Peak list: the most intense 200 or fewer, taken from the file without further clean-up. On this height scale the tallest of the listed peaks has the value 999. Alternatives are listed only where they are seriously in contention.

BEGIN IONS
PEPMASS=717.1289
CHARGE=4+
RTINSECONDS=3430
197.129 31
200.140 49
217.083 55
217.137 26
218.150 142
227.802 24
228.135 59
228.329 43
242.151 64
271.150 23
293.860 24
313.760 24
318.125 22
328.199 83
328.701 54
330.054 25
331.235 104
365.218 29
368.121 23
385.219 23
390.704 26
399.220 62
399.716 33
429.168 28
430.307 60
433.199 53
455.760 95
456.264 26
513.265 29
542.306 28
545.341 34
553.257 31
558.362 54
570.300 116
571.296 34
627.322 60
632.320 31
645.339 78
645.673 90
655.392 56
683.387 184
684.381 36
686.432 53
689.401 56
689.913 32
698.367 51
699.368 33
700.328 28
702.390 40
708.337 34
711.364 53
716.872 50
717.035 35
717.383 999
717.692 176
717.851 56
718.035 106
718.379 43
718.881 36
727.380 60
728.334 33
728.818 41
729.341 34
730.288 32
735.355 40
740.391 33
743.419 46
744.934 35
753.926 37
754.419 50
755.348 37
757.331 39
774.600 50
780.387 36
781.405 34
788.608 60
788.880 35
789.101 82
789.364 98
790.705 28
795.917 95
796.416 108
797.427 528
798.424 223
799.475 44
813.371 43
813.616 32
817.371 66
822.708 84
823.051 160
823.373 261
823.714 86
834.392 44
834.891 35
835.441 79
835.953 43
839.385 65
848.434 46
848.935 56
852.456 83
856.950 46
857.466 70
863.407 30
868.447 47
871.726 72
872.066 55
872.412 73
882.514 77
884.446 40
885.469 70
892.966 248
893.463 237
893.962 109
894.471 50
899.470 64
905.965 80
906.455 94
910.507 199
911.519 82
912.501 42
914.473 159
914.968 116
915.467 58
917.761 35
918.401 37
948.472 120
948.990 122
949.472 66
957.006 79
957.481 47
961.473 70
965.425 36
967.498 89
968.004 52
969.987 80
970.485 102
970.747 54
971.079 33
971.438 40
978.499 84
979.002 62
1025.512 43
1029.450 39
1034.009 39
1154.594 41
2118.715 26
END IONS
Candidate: no confident match

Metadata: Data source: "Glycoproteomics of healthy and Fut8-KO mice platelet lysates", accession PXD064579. Sampled organism(s): Mus musculus. Experimental condition: material: platelet lysate; extract: HILIC glycopeptide enrichment of tryptic peptides. The peptides result from digestion with trypsin. Acquisition: HCD on Orbitrap Exploris 480.